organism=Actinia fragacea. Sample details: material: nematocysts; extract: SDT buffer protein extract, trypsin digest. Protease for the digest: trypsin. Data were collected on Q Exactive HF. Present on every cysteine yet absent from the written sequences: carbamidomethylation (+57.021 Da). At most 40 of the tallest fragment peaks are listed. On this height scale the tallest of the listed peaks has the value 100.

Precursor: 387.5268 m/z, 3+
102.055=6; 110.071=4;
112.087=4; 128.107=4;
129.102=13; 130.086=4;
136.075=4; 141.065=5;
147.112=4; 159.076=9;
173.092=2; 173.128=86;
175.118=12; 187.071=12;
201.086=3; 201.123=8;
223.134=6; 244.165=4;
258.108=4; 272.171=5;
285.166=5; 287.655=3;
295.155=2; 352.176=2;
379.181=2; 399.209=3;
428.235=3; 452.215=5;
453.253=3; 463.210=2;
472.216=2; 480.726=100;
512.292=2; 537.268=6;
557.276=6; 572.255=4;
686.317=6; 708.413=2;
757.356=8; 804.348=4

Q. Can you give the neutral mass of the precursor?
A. 1159.559 Da, from (m/z − 1.00728) × 3.

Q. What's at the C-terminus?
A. The residue is arginine (R).

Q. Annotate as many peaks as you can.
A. 102.055 [imm E] | 112.087 [imm R-NH3] | 159.076 [int. GE-CO] | 173.092 [int. EA-CO] | 173.128 [a2] | 175.118 [y1] | 187.071 [int. GE] | 201.086 [int. EA] | 201.123 [b2] | 223.134 [y3++] | 258.108 [int. GEA] | 287.655 [y4++] | 352.176 [y5++] | 379.181 [y6-NH3++] | 428.235 [y3-NH3] | 452.215 [y7++] | 472.216 [y8-NH3++] | 480.726 [y8++] | 537.268 [y9++] | 557.276 [y4-NH3] | 686.317 [y5-NH3] | 757.356 [y6-NH3]

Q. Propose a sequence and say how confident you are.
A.
1. SLGEAEENRR, very strong, 99%

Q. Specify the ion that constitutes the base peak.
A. m/z 480.726 corresponds to y8++, i.e. the last 8 residues (GEAEENRR), charge 2+.

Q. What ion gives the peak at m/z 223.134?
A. Ion: y3++. m/z: 223.134. Corresponds to the last 3 residues (NRR), charge 2+.

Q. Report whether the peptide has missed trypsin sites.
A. missed=1; after R9.